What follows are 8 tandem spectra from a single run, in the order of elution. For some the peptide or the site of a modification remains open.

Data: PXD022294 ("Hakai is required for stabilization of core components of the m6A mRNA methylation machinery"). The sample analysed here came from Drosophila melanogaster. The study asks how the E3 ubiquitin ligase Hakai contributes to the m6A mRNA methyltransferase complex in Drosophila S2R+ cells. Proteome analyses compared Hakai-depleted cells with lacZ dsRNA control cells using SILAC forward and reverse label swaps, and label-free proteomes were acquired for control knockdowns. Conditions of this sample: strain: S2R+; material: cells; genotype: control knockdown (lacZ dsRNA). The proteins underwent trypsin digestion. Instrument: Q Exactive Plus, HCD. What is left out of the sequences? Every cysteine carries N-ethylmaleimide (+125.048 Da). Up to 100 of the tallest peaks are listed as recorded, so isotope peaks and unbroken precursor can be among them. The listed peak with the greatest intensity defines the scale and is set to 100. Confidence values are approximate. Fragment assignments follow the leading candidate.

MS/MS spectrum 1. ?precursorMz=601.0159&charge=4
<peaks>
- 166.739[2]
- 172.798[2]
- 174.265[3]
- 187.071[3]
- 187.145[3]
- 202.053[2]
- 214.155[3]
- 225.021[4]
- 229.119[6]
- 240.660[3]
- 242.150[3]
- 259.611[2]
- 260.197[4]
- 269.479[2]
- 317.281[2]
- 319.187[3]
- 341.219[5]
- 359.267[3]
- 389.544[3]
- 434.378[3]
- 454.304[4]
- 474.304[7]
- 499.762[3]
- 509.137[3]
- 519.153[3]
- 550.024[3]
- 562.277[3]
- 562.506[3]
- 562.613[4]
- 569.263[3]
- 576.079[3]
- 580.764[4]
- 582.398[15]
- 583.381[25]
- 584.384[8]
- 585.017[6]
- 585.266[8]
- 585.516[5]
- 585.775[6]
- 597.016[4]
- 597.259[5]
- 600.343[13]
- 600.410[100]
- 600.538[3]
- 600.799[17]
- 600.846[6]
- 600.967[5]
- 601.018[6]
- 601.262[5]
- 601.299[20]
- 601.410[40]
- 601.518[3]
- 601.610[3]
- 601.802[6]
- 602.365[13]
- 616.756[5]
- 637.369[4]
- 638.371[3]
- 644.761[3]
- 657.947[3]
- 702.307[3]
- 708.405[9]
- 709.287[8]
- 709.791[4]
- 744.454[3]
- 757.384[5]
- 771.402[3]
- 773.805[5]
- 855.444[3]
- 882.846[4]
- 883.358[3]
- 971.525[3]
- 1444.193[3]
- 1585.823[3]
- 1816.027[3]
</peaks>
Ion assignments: y4 = 474.304, y5 = 637.369, y5(2+) = 319.187, y6 = 708.405, y7 = 855.444, y10(2+) = 585.775, b11(2+) = 644.761, b12(2+) = 709.287, b13(2+) = 773.805, b15(2+) = 882.846, prec-CH4SO(4+) = 585.017, prec(4+) = 601.018, prec-CH4SO(4+)+i = 585.266, prec-CH4SO(4+)+2i = 585.516, y5+i = 638.371, b12(2+)+i = 709.791
Ranked matches: {"M(diox)NQYHHASVMGEEM(ox)AYAQKK": "doubtful", "MNQYHHASVM(diox)GEEM(ox)AYAQKK": "doubtful"}
The doubt is over which residue is modified.
Neutral mass: 2400.034 Da

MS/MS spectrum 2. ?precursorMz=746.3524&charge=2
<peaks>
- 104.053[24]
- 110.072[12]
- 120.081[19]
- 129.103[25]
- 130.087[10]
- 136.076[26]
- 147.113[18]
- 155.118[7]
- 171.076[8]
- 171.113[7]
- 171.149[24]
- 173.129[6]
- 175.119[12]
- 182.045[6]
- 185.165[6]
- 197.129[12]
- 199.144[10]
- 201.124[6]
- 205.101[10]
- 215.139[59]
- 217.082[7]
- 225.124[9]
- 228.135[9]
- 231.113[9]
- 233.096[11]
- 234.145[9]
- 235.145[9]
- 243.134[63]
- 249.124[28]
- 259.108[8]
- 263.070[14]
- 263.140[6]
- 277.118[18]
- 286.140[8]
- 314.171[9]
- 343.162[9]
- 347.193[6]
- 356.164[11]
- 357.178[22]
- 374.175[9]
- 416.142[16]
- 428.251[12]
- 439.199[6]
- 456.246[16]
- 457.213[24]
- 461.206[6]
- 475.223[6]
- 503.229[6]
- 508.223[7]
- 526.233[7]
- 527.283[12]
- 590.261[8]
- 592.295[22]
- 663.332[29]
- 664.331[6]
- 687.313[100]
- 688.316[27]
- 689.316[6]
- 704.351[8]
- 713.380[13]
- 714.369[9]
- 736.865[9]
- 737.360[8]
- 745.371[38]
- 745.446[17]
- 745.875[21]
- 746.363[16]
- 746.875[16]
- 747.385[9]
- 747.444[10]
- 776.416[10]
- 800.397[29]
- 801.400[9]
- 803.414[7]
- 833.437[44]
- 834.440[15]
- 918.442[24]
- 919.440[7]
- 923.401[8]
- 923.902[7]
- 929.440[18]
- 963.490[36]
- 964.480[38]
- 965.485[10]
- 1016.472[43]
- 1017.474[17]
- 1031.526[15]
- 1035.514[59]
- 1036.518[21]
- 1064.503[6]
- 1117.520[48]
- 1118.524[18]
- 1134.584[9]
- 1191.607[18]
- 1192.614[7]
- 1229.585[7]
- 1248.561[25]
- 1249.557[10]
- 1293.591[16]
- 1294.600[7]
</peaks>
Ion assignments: y1 = 147.113, y3 = 503.229, y4 = 590.261, y5 = 687.313, y6 = 800.397, y7 = 929.440, y8 = 1016.472, y9 = 1117.520, y10 = 1248.561, b2 = 243.134, b3 = 374.175, b4 = 475.223, y1-H2O = 129.103, y1-NH3 = 130.087, b2-H2O = 225.124, b3-H2O = 356.164, b4-H2O = 457.213, a2 = 215.139, internal LPSC = 526.233, imm M = 104.053, y5+i = 688.316, y5+2i = 689.316, y6+i = 801.400, y8+i = 1017.474, y9+i = 1118.524, y10+i = 1249.557
Ranked matches: {"ELMTSELPSCQK at M+1": "fairly confident"}
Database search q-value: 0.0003; Neutral mass: 1490.690 Da (M+1 peak)

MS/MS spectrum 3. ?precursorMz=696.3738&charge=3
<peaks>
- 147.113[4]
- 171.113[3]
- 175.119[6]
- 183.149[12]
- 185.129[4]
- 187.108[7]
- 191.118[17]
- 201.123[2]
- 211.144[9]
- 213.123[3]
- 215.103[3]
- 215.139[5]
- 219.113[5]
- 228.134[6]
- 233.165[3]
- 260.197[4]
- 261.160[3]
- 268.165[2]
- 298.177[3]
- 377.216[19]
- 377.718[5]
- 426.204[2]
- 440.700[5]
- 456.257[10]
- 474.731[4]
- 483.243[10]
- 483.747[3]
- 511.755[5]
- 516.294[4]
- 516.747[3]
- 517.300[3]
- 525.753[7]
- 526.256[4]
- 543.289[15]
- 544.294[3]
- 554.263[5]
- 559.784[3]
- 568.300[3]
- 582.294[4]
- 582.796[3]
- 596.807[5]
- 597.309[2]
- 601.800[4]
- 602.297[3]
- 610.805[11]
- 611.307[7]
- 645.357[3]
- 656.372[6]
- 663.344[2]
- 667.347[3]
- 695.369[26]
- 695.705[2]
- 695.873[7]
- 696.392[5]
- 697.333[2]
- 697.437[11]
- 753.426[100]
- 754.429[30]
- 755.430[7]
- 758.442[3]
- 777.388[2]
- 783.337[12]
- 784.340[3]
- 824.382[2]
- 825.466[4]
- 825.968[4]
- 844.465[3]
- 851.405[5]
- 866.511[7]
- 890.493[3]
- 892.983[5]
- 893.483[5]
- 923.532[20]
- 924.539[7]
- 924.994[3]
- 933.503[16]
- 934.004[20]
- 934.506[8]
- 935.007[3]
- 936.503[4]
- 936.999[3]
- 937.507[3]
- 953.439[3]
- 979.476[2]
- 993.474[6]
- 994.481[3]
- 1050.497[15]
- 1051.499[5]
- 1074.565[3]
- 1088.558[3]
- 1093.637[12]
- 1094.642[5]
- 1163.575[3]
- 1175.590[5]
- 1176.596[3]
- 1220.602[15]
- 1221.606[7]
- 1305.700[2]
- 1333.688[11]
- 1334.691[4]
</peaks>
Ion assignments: y1 = 175.119, y4 = 456.257, y5 = 543.289, y6 = 656.372, y7 = 753.426, y7(2+) = 377.216, y8 = 866.511, y9 = 923.532, y11 = 1093.637, b9 = 783.337, b10(2+) = 440.700, b11 = 993.474, b12 = 1050.497, b12(2+) = 525.753, b13 = 1163.575, b13(2+) = 582.294, b14 = 1220.602, b14(2+) = 610.805, b15 = 1333.688, b15(2+) = 667.347, b12-H2O(2+) = 516.747, b14-H2O(2+) = 601.800, a15 = 1305.700, internal LG = 171.113, internal PL-CO = 183.149, internal SV = 187.108, internal LS = 201.123, internal PL = 211.144, internal GLG = 228.134, internal PLG = 268.165, internal PLS = 298.177, y7(2+)+i = 377.718, b12(2+)+i = 526.256, y5+i = 544.294, b13(2+)+i = 582.796, b14-H2O(2+)+i = 602.297, b14(2+)+i = 611.307, y7+i = 754.429, y7+2i = 755.430, b9+i = 784.340, y9+i = 924.539, b11+i = 994.481, b12+i = 1051.499, y11+i = 1094.642, b14+i = 1221.606, b15+i = 1334.691
Ranked matches: {"GSSSVHGGNPLGLGLPLSPSPR at M+1": "confident"}
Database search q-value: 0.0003; Protein: non-specific serine/threonine protein kinase (Nak, Q8MSQ7); Protein's organism: Drosophila melanogaster; Neutral mass: 2086.100 Da (M+1 peak)

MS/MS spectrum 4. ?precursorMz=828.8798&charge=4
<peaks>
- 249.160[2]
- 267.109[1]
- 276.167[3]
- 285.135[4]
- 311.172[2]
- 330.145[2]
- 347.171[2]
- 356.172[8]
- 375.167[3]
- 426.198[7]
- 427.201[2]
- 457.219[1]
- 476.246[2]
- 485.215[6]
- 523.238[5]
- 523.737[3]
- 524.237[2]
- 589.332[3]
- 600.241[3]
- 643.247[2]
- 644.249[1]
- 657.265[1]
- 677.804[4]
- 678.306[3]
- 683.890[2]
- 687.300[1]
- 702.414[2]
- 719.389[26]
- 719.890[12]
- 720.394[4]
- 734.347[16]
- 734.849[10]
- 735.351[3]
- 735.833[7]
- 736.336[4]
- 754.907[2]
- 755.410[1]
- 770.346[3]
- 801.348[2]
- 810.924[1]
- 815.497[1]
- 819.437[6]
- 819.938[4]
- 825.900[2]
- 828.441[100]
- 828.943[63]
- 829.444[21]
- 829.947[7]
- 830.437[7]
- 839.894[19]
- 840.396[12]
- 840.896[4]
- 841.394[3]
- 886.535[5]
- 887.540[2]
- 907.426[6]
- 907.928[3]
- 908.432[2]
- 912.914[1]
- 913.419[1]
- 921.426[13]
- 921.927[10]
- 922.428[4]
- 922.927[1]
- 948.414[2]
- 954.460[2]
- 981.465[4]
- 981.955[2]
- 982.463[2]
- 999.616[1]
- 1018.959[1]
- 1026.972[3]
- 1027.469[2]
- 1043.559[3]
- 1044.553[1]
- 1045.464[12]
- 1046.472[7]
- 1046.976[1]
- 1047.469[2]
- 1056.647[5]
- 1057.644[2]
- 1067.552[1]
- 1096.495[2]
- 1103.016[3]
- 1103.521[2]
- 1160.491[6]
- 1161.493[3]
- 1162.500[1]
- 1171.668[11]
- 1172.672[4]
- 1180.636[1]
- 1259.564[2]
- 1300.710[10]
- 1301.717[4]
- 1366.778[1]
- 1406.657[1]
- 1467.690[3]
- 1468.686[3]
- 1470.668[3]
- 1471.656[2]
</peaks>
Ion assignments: y5 = 687.300, y6 = 801.348, y7 = 948.414, y8 = 1045.464, y8(2+) = 523.238, y9 = 1160.491, y10 = 1259.564, y12 = 1470.668, y12(2+) = 735.833, b2 = 285.135, b5 = 643.247, b11(2+) = 677.804, b12 = 1467.690, b12(2+) = 734.347, b14(2+) = 839.894, b15(2+) = 921.426, b17(2+) = 1026.972, y8-CH4SO = 981.465, y9-CH4SO = 1096.495, y12-CH4SO = 1406.657, b15-NH3(2+) = 912.914, internal PNV = 311.172, internal PNY = 375.167, internal PNVD = 426.198, internal PNVD+i = 427.201, y8(2+)+i = 523.737, y8(2+)+2i = 524.237, b5+i = 644.249, b11(2+)+i = 678.306, b12(2+)+i = 734.849, b12(2+)+2i = 735.351, y12(2+)+i = 736.336, b14(2+)+i = 840.396, b14(2+)+2i = 840.896, b14(2+)+3i = 841.394, b15-NH3(2+)+i = 913.419, b15(2+)+i = 921.927, b15(2+)+2i = 922.428, b15(2+)+3i = 922.927, y8-CH4SO+i = 982.463, b17(2+)+i = 1027.469, y8+i = 1046.472, y8+2i = 1047.469, y9+i = 1161.493, y9+2i = 1162.500, b12+i = 1468.686
Ranked matches: {"HFNEDSPRLEEIPNYPNVDPFNYETM(ox)K at M+1": "confident"}
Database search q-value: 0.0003; Protein: Serine/threonine-protein phosphatase 4 regulatory subunit 2 (PPP4R2r, Q9W2U4); Protein's organism: Drosophila melanogaster; Neutral mass: 3311.490 Da (M+1 peak)

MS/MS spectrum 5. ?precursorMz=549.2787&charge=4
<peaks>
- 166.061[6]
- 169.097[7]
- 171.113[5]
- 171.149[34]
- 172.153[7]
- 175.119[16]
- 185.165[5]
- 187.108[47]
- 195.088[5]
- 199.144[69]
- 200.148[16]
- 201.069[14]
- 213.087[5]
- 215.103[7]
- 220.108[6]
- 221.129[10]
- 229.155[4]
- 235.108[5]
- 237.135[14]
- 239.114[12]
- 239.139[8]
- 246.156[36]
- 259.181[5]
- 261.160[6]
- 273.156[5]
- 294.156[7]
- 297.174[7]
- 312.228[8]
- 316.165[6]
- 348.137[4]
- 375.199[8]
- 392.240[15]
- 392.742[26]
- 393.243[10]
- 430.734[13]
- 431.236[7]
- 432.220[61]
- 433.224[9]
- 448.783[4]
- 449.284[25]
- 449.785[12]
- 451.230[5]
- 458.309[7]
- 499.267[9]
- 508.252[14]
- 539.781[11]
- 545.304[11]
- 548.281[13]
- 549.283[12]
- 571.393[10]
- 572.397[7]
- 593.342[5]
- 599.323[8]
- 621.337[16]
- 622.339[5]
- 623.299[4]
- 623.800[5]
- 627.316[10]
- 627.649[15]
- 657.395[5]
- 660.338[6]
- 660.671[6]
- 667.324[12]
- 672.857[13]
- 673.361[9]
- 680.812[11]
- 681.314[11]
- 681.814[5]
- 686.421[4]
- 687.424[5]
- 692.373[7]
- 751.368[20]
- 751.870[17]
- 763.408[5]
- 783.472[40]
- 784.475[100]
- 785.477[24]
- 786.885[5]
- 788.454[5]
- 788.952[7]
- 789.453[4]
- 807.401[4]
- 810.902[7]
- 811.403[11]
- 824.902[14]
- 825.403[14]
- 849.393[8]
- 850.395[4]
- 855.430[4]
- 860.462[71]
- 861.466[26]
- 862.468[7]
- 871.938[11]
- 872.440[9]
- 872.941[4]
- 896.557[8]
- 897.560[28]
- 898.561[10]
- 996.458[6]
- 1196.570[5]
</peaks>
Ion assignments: y1 = 175.119, y2 = 246.156, y3 = 375.199, y4 = 432.220, y5 = 545.304, y5(2+) = 273.156, y6 = 692.373, y7 = 763.408, y8 = 860.462, y8(2+) = 430.734, y9(2+) = 499.267, y11(2+) = 599.323, y12(2+) = 672.857, y13(2+) = 786.885, y15(2+) = 871.938, y16(3+) = 627.316, y17(3+) = 660.338, b2 = 215.103, b4 = 451.230, b5 = 508.252, b6 = 621.337, b7 = 849.393, b8 = 996.458, b10 = 1196.570, b11(2+) = 667.324, b13(2+) = 751.368, b14(2+) = 824.902, a2 = 187.108, a6 = 593.342, internal VHG = 294.156, internal PAF = 316.165, y8(2+)+i = 431.236, y4+i = 433.224, b6+i = 622.339, y16(3+)+i = 627.649, y17(3+)+i = 660.671, y12(2+)+i = 673.361, b13(2+)+i = 751.870, b14(2+)+i = 825.403, b7+i = 850.395, y8+i = 861.466, y8+2i = 862.468, y15(2+)+i = 872.440, y15(2+)+2i = 872.941
Ranked matches: {"DVVHGICFVTHPAFIGEAR at M+1": "confident"}
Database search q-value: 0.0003; Protein: Diphthine--ammonia ligase (Dph6, Q8MRI4); Protein's organism: Drosophila melanogaster; Neutral mass: 2193.086 Da (M+1 peak)

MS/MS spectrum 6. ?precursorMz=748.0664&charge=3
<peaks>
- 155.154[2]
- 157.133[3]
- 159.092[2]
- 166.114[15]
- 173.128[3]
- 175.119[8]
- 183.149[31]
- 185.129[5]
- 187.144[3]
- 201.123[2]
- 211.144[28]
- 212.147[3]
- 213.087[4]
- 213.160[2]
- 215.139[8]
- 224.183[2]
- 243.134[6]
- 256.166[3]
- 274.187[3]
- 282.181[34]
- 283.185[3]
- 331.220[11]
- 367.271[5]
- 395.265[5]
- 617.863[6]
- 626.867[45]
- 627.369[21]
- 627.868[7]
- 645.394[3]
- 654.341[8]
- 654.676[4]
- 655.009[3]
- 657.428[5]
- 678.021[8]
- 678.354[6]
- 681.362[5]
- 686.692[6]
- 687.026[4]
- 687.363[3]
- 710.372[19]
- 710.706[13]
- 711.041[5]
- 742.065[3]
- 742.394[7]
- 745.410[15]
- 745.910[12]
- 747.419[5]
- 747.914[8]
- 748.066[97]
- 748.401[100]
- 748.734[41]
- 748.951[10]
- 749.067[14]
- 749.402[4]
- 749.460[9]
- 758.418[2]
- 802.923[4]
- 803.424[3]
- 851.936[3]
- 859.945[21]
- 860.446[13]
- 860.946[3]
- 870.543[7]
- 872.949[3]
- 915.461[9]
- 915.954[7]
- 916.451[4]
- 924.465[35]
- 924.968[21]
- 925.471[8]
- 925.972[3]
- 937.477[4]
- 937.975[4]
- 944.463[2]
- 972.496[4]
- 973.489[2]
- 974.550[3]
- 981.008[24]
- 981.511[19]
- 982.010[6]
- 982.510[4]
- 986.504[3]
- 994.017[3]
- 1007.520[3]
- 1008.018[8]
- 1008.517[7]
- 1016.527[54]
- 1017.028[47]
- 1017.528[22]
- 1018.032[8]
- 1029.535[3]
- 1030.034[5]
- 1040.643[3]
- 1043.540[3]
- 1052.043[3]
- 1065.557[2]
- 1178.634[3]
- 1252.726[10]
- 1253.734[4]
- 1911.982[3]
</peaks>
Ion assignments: y1 = 175.119, y2 = 331.220, y2(2+) = 166.114, y11(2+) = 681.362, y12(2+) = 745.410, y13(2+) = 802.923, y14(2+) = 859.945, y15(2+) = 924.465, y16(2+) = 981.008, y16(3+) = 654.341, y17(2+) = 1016.527, y17(3+) = 678.021, y18(2+) = 1052.043, b2 = 211.144, b3 = 282.181, b4 = 395.265, b17 = 1911.982, y7-NH3 = 944.463, y15-H2O(2+) = 915.461, y16-NH3(2+) = 972.496, y17-H2O(2+) = 1007.520, y17-NH3(2+) = 1008.018, y18-NH3(2+) = 1043.540, a2 = 183.149, a4 = 367.271, prec-H2O(3+) = 742.065, prec-NH3(3+) = 742.394, prec(3+) = 748.066, internal AL-CO = 157.133, internal SL-CO = 173.128, internal AL = 185.129, internal SL = 201.123, internal LE-CO = 215.139, internal LE = 243.134, internal AAL = 256.166, imm W = 159.092, b2+i = 212.147, b3+i = 283.185, y16(3+)+i = 654.676, y16(3+)+2i = 655.009, y17(3+)+i = 678.354, y12(2+)+i = 745.910, prec(3+)+i = 748.401, prec(3+)+2i = 748.734, prec(3+)+3i = 749.067, y13(2+)+i = 803.424, y14(2+)+i = 860.446, y14(2+)+2i = 860.946, y15(2+)+i = 924.968, y15(2+)+2i = 925.471, y15(2+)+3i = 925.972, y16(2+)+i = 981.511, y16(2+)+2i = 982.010, y16(2+)+3i = 982.510, y17-NH3(2+)+i = 1008.517, y17(2+)+i = 1017.028, y17(2+)+2i = 1017.528, y17(2+)+3i = 1018.032
Ranked matches: {"(+26)-LAALENDKSSLLSLWEDRR": "fairly confident"}
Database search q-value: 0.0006; Protein: Spectrin alpha chain (alpha-Spec, P13395); Protein's organism: Drosophila melanogaster; Neutral mass: 2241.177 Da

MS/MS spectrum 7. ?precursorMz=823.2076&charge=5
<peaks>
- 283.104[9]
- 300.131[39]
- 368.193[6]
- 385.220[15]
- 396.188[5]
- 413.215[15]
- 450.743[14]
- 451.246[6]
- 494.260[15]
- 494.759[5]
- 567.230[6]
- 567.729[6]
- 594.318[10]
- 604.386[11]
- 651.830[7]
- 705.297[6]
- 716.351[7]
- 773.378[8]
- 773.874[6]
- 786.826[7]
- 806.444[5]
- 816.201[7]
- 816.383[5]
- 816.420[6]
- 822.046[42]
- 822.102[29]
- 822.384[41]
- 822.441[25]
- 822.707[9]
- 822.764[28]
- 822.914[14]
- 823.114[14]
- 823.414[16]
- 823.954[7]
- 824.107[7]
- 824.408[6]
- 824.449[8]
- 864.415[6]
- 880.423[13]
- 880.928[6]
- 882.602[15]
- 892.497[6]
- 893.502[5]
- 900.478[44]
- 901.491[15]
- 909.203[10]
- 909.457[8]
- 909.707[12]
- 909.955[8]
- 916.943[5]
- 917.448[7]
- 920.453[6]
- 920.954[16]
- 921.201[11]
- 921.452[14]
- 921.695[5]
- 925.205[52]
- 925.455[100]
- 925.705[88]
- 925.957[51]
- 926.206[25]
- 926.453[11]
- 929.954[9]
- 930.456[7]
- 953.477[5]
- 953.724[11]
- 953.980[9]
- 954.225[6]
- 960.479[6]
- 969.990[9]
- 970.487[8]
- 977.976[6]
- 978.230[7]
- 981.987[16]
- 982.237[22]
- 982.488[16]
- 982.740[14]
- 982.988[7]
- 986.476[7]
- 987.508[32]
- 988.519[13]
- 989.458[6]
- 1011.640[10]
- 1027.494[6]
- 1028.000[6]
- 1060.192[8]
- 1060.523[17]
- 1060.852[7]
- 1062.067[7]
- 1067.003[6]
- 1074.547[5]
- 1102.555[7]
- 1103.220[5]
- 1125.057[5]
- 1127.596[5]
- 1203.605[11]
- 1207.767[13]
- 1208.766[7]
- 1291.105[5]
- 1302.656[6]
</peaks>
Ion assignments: y7 = 900.478, y7(2+) = 450.743, y8 = 987.508, y8(2+) = 494.260, y10(2+) = 594.318, y11 = 1302.656, y11(2+) = 651.830, y12(2+) = 716.351, y13(2+) = 773.378, y15(2+) = 880.423, y16(2+) = 929.954, y27(3+) = 1060.192, b3 = 300.131, b4 = 413.215, y16-H2O(2+) = 920.954, y17-NH3(2+) = 977.976, b3-NH3 = 283.104, b4-NH3 = 396.188, a4 = 385.220, y7(2+)+i = 451.246, y8(2+)+i = 494.759, y13(2+)+i = 773.874, y15(2+)+i = 880.928, y16-H2O(2+)+i = 921.452, y16(2+)+i = 930.456, y8+i = 988.519, y27(3+)+i = 1060.523, y27(3+)+2i = 1060.852
Ranked matches: {"GQNLPFM(ox)KPEDAQYFDKLLVDVNEDSLSPEELKER at M+2": "fairly confident"}
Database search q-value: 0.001; Neutral mass: 4111.002 Da (M+2 peak)

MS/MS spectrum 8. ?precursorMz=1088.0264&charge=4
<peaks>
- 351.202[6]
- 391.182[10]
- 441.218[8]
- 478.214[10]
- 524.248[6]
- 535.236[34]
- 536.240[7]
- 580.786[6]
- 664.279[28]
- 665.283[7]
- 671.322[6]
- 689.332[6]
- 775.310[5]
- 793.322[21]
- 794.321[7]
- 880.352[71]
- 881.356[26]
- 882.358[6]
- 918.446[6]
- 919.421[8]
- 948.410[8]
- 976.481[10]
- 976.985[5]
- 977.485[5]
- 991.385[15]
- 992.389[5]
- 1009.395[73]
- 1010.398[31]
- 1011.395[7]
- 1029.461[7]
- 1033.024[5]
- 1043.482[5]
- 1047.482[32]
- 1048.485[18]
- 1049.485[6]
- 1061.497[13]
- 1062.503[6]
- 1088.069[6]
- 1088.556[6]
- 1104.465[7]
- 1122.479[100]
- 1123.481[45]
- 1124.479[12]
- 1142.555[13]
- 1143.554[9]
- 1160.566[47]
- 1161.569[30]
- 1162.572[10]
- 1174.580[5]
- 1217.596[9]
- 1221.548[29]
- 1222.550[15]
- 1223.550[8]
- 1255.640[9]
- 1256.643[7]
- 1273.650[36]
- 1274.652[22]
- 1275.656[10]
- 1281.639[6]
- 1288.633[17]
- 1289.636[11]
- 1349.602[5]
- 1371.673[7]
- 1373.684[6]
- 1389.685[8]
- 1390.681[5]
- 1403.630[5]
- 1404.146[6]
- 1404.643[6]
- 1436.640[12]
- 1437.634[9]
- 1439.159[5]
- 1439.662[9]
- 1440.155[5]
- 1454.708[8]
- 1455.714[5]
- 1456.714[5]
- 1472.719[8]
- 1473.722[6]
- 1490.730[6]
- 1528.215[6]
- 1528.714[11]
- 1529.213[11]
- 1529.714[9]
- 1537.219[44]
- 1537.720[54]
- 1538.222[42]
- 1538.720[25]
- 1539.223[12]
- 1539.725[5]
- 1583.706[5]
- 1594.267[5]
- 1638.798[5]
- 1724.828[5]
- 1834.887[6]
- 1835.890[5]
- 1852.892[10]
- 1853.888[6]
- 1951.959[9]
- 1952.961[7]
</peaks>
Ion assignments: y3 = 391.182, y4 = 478.214, y5 = 535.236, y6 = 664.279, y7 = 793.322, y8 = 880.352, y9 = 1009.395, y10 = 1122.479, y11 = 1221.548, y12 = 1349.602, y13 = 1436.640, y14 = 1583.706, y24(2+) = 1403.630, y27(2+) = 1537.219, b3 = 441.218, b5 = 689.332, b7 = 919.421, b8 = 1047.482, b9 = 1160.566, b10 = 1273.650, y7-H2O = 775.310, y9-H2O = 991.385, y10-H2O = 1104.465, y27-H2O(2+) = 1528.215, b4-H2O = 524.248, b5-H2O = 671.322, b9-H2O = 1142.555, b10-H2O = 1255.640, b23-NH3(2+) = 1373.684, b25-NH3(2+) = 1490.730, y5+i = 536.240, y6+i = 665.283, y7+i = 794.321, y8+i = 881.356, y8+2i = 882.358, y9-H2O+i = 992.389, y9+i = 1010.398, y9+2i = 1011.395, b8+i = 1048.485, b8+2i = 1049.485, y10+i = 1123.481, y10+2i = 1124.479, b9-H2O+i = 1143.554, b9+i = 1161.569, b9+2i = 1162.572, y11+i = 1222.550, y11+2i = 1223.550, b10-H2O+i = 1256.643, b10+i = 1274.652, b10+2i = 1275.656, y13+i = 1437.634, y27-H2O(2+)+i = 1528.714, y27-H2O(2+)+2i = 1529.213, y27-H2O(2+)+3i = 1529.714, y27(2+)+i = 1537.720, y27(2+)+2i = 1538.222, y27(2+)+3i = 1538.720
Ranked matches: {"IVCTFTEQLLPVATEICQHLATTFSQVLESEEGSDEK at M+3": "confident"}
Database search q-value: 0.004; Protein: GH01576p (msk, Q86NK4); Protein's organism: Drosophila melanogaster; Neutral mass: 4348.076 Da (M+3 peak)